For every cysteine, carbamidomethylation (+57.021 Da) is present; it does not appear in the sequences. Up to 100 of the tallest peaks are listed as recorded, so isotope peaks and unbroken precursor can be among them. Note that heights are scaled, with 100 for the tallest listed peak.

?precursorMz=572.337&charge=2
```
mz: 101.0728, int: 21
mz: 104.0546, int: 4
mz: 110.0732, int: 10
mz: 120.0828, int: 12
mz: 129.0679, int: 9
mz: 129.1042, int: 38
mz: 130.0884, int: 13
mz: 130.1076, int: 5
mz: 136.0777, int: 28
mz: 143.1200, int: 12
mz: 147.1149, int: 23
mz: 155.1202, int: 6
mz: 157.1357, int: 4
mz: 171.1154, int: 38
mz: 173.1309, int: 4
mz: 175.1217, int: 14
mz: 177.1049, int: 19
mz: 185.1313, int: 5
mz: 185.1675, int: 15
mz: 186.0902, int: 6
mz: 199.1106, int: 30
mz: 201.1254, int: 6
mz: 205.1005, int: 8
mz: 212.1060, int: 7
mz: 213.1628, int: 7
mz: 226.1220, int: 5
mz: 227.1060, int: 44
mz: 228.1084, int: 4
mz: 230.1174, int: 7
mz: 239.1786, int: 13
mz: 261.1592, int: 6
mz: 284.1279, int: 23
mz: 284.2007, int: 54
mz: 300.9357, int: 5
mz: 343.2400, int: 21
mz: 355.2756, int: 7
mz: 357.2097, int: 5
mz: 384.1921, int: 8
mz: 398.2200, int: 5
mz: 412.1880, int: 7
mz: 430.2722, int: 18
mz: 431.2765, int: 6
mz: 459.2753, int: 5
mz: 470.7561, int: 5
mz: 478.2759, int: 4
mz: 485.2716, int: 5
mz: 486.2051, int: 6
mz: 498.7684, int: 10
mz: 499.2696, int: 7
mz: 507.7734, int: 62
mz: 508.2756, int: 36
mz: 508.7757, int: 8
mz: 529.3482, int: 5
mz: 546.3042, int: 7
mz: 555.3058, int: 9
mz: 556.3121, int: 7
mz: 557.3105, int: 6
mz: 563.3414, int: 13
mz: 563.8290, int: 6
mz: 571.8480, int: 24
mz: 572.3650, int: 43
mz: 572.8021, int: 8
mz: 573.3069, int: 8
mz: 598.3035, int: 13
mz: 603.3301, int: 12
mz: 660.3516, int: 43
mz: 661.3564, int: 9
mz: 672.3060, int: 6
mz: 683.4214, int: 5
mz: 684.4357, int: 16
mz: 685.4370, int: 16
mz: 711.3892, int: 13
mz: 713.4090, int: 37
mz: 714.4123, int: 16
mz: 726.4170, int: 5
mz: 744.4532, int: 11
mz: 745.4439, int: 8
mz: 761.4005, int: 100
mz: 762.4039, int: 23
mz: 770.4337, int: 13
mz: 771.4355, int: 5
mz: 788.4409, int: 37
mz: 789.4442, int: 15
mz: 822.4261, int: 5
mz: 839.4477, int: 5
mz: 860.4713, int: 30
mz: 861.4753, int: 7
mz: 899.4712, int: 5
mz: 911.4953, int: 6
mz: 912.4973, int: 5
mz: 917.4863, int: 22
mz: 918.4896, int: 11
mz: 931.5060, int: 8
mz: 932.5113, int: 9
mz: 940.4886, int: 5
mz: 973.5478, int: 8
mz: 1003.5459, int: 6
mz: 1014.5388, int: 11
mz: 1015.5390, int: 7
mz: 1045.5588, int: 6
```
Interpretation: VALVTGGSGGIGR
How sure: 99%
Elemental formula: C48H86N16O16
Theoretical neutral mass: 1142.6408 Da
Share of listed intensity explained: 26%
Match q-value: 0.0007
Protein: 3-ketoacyl-ACP reductase (BTBSAS_20121, A0A1D2LYM8)
Position in protein: 10-22
Residues whose order the peaks leave open: V1-A2, G9-G12
Annotated peaks: 143.1200 = a2, 171.1154 = b2, 175.1217 = y1, 284.2007 = b3, 459.2753 = y5, 478.2759 = y11-H2O++, 546.3042 = y6, 603.3301 = y7, 660.3516 = y8, 661.3564 = y8 isotope, 761.4005 = y9, 762.4039 = y9 isotope, 860.4713 = y10, 861.4753 = y10 isotope, 973.5478 = y11

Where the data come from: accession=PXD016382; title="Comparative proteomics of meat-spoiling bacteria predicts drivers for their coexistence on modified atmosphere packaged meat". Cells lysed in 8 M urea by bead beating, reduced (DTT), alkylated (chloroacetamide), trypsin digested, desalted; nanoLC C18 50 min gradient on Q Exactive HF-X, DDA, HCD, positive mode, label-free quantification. Experimental condition: material: bacterial cells; medium: meat simulation medium; time: exponential growth phase. Cleaved with trypsin. MS instrument: Q Exactive HF-X | fragmentation: HCD.